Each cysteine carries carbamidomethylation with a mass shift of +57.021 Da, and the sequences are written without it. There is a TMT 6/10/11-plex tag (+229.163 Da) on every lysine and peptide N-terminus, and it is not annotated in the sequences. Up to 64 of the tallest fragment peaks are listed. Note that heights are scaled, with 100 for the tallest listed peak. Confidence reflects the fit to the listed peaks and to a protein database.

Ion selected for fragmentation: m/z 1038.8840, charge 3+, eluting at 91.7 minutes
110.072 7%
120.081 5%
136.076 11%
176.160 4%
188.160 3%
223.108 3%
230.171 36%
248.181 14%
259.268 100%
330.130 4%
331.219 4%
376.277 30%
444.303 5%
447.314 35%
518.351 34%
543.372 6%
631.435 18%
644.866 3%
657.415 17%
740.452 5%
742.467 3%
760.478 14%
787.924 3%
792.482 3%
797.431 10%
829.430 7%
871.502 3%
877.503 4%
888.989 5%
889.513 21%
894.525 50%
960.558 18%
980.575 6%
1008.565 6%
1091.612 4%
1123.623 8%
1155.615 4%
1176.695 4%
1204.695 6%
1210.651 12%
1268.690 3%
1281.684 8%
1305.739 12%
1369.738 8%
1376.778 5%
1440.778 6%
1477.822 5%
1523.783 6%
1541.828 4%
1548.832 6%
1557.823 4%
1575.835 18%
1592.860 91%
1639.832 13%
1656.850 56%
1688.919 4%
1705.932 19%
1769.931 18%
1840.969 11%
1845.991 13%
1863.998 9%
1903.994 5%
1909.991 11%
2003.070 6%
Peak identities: 1656.850 b14-CH4SO; 894.525 b7-CH4SO; 230.171 cleaved tag; 447.314 y2; 518.351 y3; 376.277 y1; 889.513 y6; 631.435 y4; 1769.931 b15-CH4SO; 960.558 y7; 657.415 b4; 760.478 y5; 1210.651 y9; 1840.969 b16-CH4SO; 136.076 imm. Y; 1369.738 b11-CH4SO; 1123.623 y8; 1281.684 y10; 543.372 b3; 1008.565 b8-CH4SO; 1440.778 b12-CH4SO; 444.303 b2; 740.452 b5-CH4SO; 1376.778 y11-H2O; 1541.828 b13-CH4SO; 330.130 int. AEE; 331.219 b1; 742.467 y5-H2O; 1268.690 b10-CH4SO
Likeliest peptide: TLVNM(ox)PGNM(ox)LTATDLASYAEELAAK [0.90]
Calculated monoisotopic mass: 3113.6030 Da
Error: +8.7 ppm
Share of listed intensity explained: 52%
Source protein: Probable cytosol aminopeptidase (pepA, O32106)
Residues: 183-207
Taxon: Bacillus subtilis

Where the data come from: Organism: Bacillus subtilis PY79. Recorded for this sample: strain: PY79; material: mature spores; extract: high pH reversed-phase peptide fraction; fraction: 5. enzyme=trypsin. Note that the instrument was Orbitrap Fusion.